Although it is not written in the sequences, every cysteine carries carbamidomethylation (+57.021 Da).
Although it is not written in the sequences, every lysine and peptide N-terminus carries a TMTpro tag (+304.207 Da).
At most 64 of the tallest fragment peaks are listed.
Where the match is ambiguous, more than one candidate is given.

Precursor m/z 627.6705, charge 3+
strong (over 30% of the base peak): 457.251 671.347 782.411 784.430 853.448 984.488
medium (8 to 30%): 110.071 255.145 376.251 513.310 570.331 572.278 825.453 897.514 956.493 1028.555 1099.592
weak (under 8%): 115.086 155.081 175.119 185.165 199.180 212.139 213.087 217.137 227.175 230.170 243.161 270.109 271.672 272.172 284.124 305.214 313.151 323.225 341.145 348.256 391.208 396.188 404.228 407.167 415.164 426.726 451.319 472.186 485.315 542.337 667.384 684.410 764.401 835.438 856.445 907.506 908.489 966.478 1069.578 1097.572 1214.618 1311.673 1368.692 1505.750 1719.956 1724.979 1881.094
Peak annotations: 175.119 (y1), 272.172 (y2), 457.251 (y4), 572.278 (y5), 671.347 (y6), 784.430 (y7), 897.514 (y8), 1028.555 (y9), 1099.592 (y10), 1214.618 (y11), 1311.673 (y12), 1368.692 (y13), 1505.750 (y14), 376.251 (b1), 513.310 (b2), 570.331 (b3), 667.384 (b4), 782.411 (b5), 853.448 (b6), 984.488 (b7), 1097.572 (b8), 255.145 (y2-NH3), 764.401 (b5-H2O), 835.438 (b6-H2O), 966.478 (b7-H2O), 348.256 (a1), 485.315 (a2), 542.337 (a3), 825.453 (a6), 956.493 (a7), 1069.578 (a8), 155.081 (internal-GP), 199.180 (internal-IL-CO), 213.087 (internal-PD), 227.175 (internal-IL), 270.109 (internal-GPD), 284.124 (internal-PDA), 341.145 (internal-GPDA), 407.167 (internal-HGPD), 415.164 (internal-PDAM), 110.071 (H immonium), 305.214 (intact tag)
Possible peptides:
  AHGPDAMILVDGQPR - 99%
Calculated monoisotopic mass: 1879.9899 Da
Matched intensity: 93%
Bond coverage: 13 of 14
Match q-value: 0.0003
Species: Rattus norvegicus
Precursor neutral mass: 1879.990 Da
Residues whose order the peaks leave open: G12-Q13

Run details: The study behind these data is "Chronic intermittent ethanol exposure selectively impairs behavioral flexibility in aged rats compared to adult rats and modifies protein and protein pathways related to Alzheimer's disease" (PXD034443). Source species: Rattus norvegicus. Conditions of this sample: material: hippocampus; time: young adult (8 weeks old at start); tmt mix: ethanol gavage and water gavage rats; fraction: 20. The protein sample was treated with trypsin for digestion. Instrument of acquisition: Q Exactive HF.